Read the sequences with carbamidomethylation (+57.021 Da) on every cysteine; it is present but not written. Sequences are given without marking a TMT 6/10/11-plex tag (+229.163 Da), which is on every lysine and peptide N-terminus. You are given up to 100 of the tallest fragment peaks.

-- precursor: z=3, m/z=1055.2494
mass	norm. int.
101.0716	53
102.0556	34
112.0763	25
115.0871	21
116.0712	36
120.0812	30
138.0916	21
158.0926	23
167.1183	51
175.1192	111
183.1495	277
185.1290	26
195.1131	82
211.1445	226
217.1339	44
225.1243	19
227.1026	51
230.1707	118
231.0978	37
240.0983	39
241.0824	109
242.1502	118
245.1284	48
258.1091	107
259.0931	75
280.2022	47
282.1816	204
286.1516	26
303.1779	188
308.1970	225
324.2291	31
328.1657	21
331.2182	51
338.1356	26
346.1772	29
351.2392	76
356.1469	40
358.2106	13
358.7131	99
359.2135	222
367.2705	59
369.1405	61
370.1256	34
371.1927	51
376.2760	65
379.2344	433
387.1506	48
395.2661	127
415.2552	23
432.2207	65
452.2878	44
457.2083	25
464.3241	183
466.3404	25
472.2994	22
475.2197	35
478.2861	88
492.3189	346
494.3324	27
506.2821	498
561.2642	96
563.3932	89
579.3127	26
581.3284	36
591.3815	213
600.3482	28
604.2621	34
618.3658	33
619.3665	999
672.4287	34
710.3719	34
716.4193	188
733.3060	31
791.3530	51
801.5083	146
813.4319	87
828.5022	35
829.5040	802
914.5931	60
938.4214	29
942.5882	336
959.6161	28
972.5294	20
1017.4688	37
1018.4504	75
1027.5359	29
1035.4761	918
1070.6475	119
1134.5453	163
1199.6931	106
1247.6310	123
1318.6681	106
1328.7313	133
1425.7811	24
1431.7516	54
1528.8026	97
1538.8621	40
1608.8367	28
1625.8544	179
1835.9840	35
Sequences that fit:
1) EFLPILQEEPLPPLALVPFTEEEQR (confidence 0.99)
Mods: only the fixed ones
Molecular formula: C145[13C]4H232N31[15N]O43
Intensity explained: 88%
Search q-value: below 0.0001
Protein's organism: Mus musculus
Precursor neutral mass: 3162.726 Da
Residues the ladder does not order: T20-E21
Assignments: 101.07 imm Q, 102.06 imm E, 120.08 imm F, 158.09 y1-NH3+, 167.12 internal PP-CO, 175.12 y1+, 183.15 internal LP-CO, 185.13 internal LA, 195.11 internal PP, 211.14 internal LP, 217.13 internal PF-CO, 227.10 internal EP, 230.17 tag ion, 231.10 internal TE, 240.10 internal QE-H2O, 241.08 internal EE-H2O, 242.15 internal LQ, 245.13 internal PF, 258.11 internal QE, 259.09 internal EE, 282.18 internal PLA, 286.15 y2-NH3+, 303.18 y2+, 308.20 internal PLP, 324.23 internal LPI, 328.17 internal PFT-H2O, 331.22 a1+, 338.14 internal EEP-H2O, 346.18 internal PFT, 356.15 internal EEP, 358.21 internal FLP, 359.21 b1+, 369.14 internal QEE-H2O, 371.19 internal LQE, 379.23 internal PPLA, 387.15 internal QEE, 395.27 internal PLAL, 432.22 y3+, 452.29 internal PILQ, 475.22 internal PFTE, 478.29 a2+, 492.32 internal PPLAL, 494.33 internal PLALV, 506.28 b2+, 561.26 y4+, 581.33 internal PILQE, 604.26 internal PFTEE, 619.37 b3+, 710.37 internal PILQEE, 716.42 b4+, 733.31 internal PFTEEE, 791.35 y6+, 801.51 a5+, 813.43 y14++, 829.50 b5+, 914.59 a6+, 938.42 y7+, 942.59 b6+, 1017.47 y8-H2O+, 1018.45 y8-NH3+, 1035.48 y8+, 1070.65 b7+, 1134.55 y9+, 1199.69 b8+, 1247.63 y10+, 1318.67 y11+, 1328.73 b9+, 1425.78 b10+, 1431.75 y12+, 1528.80 y13+, 1538.86 b11+, 1608.84 y14-NH3+, 1625.85 y14+, 1835.98 y16+

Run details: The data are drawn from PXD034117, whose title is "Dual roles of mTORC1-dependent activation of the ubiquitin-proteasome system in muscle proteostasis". Taxonomy: Mus musculus. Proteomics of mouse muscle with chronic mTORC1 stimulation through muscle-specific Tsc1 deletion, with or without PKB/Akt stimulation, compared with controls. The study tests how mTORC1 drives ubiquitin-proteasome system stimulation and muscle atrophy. Proteins were subjected to digestion with trypsin. Tandem mass spectra were obtained on Q Exactive HF.